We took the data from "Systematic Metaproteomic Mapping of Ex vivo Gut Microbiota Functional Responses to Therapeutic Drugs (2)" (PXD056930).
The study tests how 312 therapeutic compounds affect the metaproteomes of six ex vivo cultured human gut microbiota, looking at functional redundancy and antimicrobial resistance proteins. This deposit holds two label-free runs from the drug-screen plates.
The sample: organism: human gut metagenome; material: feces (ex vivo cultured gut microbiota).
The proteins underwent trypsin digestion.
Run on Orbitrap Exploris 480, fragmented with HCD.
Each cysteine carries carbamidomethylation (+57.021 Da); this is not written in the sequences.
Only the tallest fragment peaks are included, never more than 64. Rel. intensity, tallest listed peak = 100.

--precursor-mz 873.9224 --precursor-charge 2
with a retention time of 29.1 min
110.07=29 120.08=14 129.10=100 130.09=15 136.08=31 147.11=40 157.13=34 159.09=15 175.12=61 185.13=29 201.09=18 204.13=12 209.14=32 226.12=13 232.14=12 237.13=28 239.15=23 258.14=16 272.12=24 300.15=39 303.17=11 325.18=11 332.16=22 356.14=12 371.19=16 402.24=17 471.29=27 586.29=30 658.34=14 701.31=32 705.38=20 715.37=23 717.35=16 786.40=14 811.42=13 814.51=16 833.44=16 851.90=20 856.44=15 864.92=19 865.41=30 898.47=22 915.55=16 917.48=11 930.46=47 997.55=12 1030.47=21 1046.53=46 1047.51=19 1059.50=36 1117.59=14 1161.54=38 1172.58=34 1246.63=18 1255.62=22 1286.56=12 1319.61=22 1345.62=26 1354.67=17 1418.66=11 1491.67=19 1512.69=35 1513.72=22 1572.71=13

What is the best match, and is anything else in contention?
VRNTDDETVWEVAGR - near certain, 99%

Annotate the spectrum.
imm W: 159.09
y1: 175.12
y2: 232.14
b2-NH3: 239.15
internal EVA: 300.15
y3: 303.17
y4: 402.24
b5: 586.29
b6: 701.31
y6: 717.35
precursor-H2O^2: 864.92
precursor-NH3^2: 865.41
y8: 917.48
b9: 1030.47
y9: 1046.53
y10: 1161.54
y13: 1491.67
b14: 1572.71

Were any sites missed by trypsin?
Yes; the enzyme missed 1, after R2.

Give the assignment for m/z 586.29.
m/z 586.29, ion b5, the first 5 residues (VRNTD), charge 1+.

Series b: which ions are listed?
b5, b6, b9 and b14.

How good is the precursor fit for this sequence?
A theoretical m/z of 873.9239 puts the error at -1.7 ppm.